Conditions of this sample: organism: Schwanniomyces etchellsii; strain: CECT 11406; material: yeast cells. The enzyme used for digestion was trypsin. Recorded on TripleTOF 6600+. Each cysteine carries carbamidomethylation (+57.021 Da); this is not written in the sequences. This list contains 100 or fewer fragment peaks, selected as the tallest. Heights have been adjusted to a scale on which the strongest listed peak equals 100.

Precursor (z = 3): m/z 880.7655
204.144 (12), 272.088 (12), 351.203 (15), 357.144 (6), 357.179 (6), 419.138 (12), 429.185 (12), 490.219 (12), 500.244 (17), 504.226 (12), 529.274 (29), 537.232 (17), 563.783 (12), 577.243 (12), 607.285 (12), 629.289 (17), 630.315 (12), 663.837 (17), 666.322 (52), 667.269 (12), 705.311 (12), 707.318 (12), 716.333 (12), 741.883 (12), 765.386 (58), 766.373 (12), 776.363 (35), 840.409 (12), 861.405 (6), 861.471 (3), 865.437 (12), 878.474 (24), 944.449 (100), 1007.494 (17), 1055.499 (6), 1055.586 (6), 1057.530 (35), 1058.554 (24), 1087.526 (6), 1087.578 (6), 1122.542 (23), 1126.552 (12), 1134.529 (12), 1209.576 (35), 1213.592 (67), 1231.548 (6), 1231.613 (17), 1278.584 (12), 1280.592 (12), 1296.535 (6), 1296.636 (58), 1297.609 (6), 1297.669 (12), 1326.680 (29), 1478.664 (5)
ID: APAPYEFPALSSISSDELVNSNFGK
Match probability: 0.98
Alternatives: nothing close
Elemental formula: C119H178N28O40; Calculated mass: 2639.2755 Da; Mass error: -0.3 ppm; Cleavages seen: 12 of 24; Residues whose order the peaks leave open: A1-Y5, P8-A9, I13-S14, D16-E17, N20-N22, F23-K25
Peak annotations: y3 351.203; int SSDE 419.138; b5 500.244; int PYEF 537.232; b6 629.289; y6 666.322; y7 765.386; b7 776.363; y16-NH3 2+ 840.409; y8 878.474; b9 944.449; b10 1057.530; y10 1122.542; b11-H2O 1126.552; y11 1209.576; b12-H2O 1213.592; b12 1231.613; y12-H2O 1278.584; b13-H2O 1326.680